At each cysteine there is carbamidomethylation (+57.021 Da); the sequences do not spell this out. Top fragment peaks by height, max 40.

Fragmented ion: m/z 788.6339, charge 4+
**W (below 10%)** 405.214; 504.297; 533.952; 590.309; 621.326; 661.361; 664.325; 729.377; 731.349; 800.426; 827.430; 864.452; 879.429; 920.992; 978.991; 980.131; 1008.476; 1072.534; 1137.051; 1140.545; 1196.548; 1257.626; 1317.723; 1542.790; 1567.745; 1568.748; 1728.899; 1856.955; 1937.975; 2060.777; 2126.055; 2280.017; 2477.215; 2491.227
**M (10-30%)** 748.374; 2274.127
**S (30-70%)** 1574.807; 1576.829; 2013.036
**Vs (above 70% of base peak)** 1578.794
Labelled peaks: 590.309 y5; 661.361 y6 +A; 748.374 y7 +S; 879.429 y8 +M; 1008.476 y9 +E; 1196.548 y11 +GM; 2477.215 y22; 1317.723 b11; 1542.790 b13 +PQ; 800.426 b14(2+) +G; 533.952 b14(3+); 864.452 b15(2+) +Q; 920.992 b16(2+) +L; 2013.036 b18 +DG; 1072.534 b19(2+) +M; 1137.051 b20(2+) +E; 2491.227 b22 +MS; 731.349 y7-NH3; 1937.975 b17-H2O; 2126.055 b19-H2O
Sequence: TIDAHHYLRPIPQGQLDGMEMSADEKAK, probability 90%
Modified residues: none; Chemical formula: C135H215N39O44S2; Precursor error: -5.1 ppm; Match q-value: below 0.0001; Protein: Starch-binding associating with outer membrane (SAMN05444388_11738, A0A1M5VFK1); Organism: Flavobacterium johnsoniae; Observed mass: 3150.506 Da; Order not fixed by the main ion series: T1-H6, Y7-I11, P12-Q13, D24-K28

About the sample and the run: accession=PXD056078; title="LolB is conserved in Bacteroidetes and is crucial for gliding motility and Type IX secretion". Organism: Flavobacterium johnsoniae. The digest was prepared with trypsin. MS used: timsTOF Pro.